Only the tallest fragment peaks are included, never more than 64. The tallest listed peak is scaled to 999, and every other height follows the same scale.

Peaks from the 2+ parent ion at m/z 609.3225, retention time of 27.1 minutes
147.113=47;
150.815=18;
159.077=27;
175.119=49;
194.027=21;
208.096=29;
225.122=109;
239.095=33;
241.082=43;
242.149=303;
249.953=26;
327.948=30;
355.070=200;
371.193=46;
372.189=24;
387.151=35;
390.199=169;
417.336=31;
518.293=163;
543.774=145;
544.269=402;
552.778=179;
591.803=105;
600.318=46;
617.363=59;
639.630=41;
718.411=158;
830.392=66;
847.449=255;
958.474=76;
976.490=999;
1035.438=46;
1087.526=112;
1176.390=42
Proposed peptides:
- IQEETVKNEK, almost certain
Modifications: none
Intensity explained: 80%
Cleavages seen: 8 of 9
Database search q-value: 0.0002
Precursor neutral mass: 1216.630 Da
Residues whose order the peaks leave open: N8-E9
Fragment assignments: 147.113 -> y1+ | 390.199 -> y3+ | 518.293 -> y4+ | 617.363 -> y5+ | 718.411 -> y6+ | 847.449 -> y7+ | 976.490 -> y8+ | 552.778 -> y9++ | 242.149 -> b2+ | 371.193 -> b3+ | 372.189 -> y3-H2O+ | 958.474 -> y8-H2O+ | 1087.526 -> y9-NH3+ | 543.774 -> y9-H2O++ | 544.269 -> y9-NH3++ | 225.122 -> b2-NH3+ | 600.318 -> precursor-H2O++ | 387.151 -> internal-QEE

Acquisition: The sample was prepared from Arabidopsis thaliana. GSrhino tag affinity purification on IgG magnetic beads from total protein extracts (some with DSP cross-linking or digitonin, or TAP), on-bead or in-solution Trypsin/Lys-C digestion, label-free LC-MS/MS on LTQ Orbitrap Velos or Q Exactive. Protease used: trypsin.